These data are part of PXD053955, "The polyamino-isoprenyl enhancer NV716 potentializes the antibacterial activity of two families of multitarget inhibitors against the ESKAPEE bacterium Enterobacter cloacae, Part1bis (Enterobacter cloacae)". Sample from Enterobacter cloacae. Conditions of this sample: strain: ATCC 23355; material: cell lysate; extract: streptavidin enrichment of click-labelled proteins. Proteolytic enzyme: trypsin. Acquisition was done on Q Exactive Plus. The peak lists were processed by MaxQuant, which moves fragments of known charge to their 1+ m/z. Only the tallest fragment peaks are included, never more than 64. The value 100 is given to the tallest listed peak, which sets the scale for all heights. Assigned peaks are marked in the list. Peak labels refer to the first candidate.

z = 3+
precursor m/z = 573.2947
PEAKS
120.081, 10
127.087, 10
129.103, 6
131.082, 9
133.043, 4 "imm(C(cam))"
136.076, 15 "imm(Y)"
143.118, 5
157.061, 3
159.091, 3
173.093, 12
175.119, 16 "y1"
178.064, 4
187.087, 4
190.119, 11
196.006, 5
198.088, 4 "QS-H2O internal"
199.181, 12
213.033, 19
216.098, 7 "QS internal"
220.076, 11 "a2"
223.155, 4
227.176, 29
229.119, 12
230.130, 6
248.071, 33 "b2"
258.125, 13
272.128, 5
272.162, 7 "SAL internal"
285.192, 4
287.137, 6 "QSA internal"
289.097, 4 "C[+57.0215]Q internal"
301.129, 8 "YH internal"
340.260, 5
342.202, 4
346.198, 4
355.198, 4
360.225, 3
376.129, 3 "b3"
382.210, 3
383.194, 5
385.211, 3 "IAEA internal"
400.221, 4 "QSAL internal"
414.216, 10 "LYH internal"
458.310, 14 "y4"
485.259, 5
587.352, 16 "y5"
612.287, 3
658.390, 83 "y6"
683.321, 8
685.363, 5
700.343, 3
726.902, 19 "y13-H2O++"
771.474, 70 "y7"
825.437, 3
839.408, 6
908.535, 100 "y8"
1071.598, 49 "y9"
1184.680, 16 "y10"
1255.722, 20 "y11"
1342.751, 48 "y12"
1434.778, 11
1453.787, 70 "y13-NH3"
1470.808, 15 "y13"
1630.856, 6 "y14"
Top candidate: SC[+57.0215]QSALYHIAEALVR
How sure: 99%
Modified residues: carbamidomethylation on C2 | Formula: C74H120N22O23S | Explained intensity: 72% | Bond coverage: 12 of 14 | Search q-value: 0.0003 | Source protein: Isoleucine--tRNA ligase (ileS, A0A7H8U9I7) | Protein positions: 747-761 | Stretches of unproven order: A12-V14